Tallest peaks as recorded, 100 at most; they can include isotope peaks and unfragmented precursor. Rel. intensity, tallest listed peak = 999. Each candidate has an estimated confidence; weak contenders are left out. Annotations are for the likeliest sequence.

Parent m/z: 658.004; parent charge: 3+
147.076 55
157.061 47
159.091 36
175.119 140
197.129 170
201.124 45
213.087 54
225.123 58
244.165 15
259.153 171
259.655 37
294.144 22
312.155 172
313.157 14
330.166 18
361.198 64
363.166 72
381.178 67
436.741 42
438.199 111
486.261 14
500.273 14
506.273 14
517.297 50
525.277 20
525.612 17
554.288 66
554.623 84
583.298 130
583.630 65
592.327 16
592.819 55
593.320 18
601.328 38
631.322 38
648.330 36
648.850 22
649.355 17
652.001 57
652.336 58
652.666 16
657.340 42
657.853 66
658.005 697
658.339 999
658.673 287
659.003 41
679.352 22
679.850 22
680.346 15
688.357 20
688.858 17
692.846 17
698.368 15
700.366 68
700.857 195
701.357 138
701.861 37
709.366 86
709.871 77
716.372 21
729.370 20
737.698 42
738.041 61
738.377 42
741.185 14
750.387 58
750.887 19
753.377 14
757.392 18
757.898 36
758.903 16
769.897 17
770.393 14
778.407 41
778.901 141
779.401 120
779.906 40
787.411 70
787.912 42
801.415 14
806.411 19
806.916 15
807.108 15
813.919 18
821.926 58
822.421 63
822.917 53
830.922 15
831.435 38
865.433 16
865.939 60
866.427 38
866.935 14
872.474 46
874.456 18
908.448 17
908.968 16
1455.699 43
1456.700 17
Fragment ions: y1 +R = 175.119, y2 +W = 361.198, y3 +R = 517.297, y3^2+ = 259.153, y9^2+ = 601.328, y11^2+ +SE = 709.366, y13^2+ +GV = 787.411, y14^2+ +S = 830.922, y14^3+ = 554.288, y15^2+ +S = 874.456, y15^3+ = 583.298, b2 +[-17.0265]-QL = 225.123, b3 +S = 312.155, b14 = 1455.699, b15^2+ +R = 806.411, y3-17 = 500.273, y9-18^2+ = 592.327, y9-17^2+ = 592.819, y11-18^2+ = 700.366, y11-17^2+ = 700.857, y12-17^2+ = 750.387, y13-18^2+ = 778.407, y13-17^2+ = 778.901, y14-18^2+ = 821.926, y14-17^2+ = 822.421, y15-18^2+ = 865.433, y15-17^2+ = 865.939, b3-18 = 294.144, b4-18 = 381.178, b5-18 = 438.199, b9-18 = 866.427, a2 = 197.129, precursor-18^3+ = 652.001, precursor^3+ = 658.005, int LS = 201.124, int SEI = 330.166, imm. W = 159.091, y3^2+ isotope = 259.655, b3 isotope = 313.157, y14^3+ isotope = 554.623, y15^3+ isotope = 583.630, y9-17^2+ isotope = 593.320, precursor-18^3+ isotope = 652.336, precursor-18^3+ 2nd isotope = 652.666, precursor^3+ isotope = 658.339, precursor^3+ 2nd isotope = 658.673, precursor^3+ 3rd isotope = 659.003, y11-17^2+ isotope = 701.357, y11-17^2+ 2nd isotope = 701.861, y11^2+ isotope = 709.871, y12-17^2+ isotope = 750.887, y13-17^2+ isotope = 779.401, y13-17^2+ 2nd isotope = 779.906, y13^2+ isotope = 787.912, b15^2+ isotope = 806.916, y14-17^2+ isotope = 822.917, b14 isotope = 1456.700
Matches:
1) [-17.0265]-QLSSGVSEIRQTADRWR 99%
Molecular formula: C83H134N28O28 | Share of listed intensity explained: 82% | Protein match: Heat shock protein beta-1 (HSPB1, A0A3Q2GTN6) | Protein positions: 84-100 | Observed mass: 1970.990 Da

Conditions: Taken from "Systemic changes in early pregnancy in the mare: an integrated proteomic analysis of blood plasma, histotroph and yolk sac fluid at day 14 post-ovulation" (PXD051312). Taxonomy: Equus caballus. Proteins were cut into peptides with trypsin. Precursor fragmentation: HCD.